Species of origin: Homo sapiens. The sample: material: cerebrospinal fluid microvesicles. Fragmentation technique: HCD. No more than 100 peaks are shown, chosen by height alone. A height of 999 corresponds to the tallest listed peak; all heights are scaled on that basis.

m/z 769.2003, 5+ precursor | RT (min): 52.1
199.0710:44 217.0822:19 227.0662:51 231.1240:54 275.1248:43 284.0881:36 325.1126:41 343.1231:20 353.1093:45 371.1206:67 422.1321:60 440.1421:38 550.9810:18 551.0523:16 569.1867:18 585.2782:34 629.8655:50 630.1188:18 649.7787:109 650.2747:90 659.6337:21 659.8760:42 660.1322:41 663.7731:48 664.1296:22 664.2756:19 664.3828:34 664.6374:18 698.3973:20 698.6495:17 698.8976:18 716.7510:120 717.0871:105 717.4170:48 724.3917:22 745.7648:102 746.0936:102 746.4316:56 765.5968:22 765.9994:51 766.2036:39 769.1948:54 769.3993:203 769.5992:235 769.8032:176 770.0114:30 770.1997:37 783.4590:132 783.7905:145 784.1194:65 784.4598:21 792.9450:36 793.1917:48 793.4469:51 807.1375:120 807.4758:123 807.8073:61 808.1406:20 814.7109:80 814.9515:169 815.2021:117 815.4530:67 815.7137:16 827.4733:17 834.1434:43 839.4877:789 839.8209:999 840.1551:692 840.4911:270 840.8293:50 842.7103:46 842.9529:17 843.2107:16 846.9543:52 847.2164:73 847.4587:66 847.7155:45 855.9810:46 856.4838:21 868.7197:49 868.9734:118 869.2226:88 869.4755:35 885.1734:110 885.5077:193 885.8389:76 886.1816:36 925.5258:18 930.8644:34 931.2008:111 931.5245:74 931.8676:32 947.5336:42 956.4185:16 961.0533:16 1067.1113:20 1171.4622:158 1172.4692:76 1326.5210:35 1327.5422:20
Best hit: [-17.0265]-QDGSSESSYKHHPALSPIARGPSGVPLRGATVFPSLR - high, 90%
Formula: C169H265N51O52; Backbone bonds with an ion: 13 of 36; Protein: Mucin-5AC (MUC5AC, P98088); Position in protein: 28-64; Order not fixed by the main ion series: Q1-D2, S5-K10, P17-R20, P22-R28, G29-R37
Annotated peaks: {"947.5336": "y9", "827.4733": "y16 2+", "855.9810": "y17 2+", "716.7510": "y21 3+", "745.7648": "y22 3+", "783.4590": "y23 3+", "807.1375": "y24 3+", "839.4877": "y25 3+", "885.1734": "y26 3+", "930.8644": "y27 3+", "227.0662": "b2", "284.0881": "b3", "371.1206": "b4", "1326.5210": "b12", "663.7731": "b12 2+", "925.5258": "y18-NH3 2+", "961.0533": "y19-NH3 2+", "353.1093": "b4-H2O", "440.1421": "b5-H2O", "569.1867": "b6-H2O", "1171.4622": "b11-H2O", "199.0710": "a2", "343.1231": "a4", "765.5968": "precursor-H2O 5+", "217.0822": "internal SE", "275.1248": "internal HH", "664.2756": "b12 2+ isotope", "717.0871": "y21 3+ isotope", "717.4170": "y21 3+ 2nd isotope", "746.0936": "y22 3+ isotope", "746.4316": "y22 3+ 2nd isotope", "783.7905": "y23 3+ isotope", "784.1194": "y23 3+ 2nd isotope", "784.4598": "y23 3+ 3rd isotope", "807.4758": "y24 3+ isotope", "807.8073": "y24 3+ 2nd isotope", "808.1406": "y24 3+ 3rd isotope", "839.8209": "y25 3+ isotope", "840.1551": "y25 3+ 2nd isotope", "840.4911": "y25 3+ 3rd isotope", "856.4838": "y17 2+ isotope", "885.5077": "y26 3+ isotope", "885.8389": "y26 3+ 2nd isotope", "931.2008": "y27 3+ isotope", "1172.4692": "b11-H2O isotope"}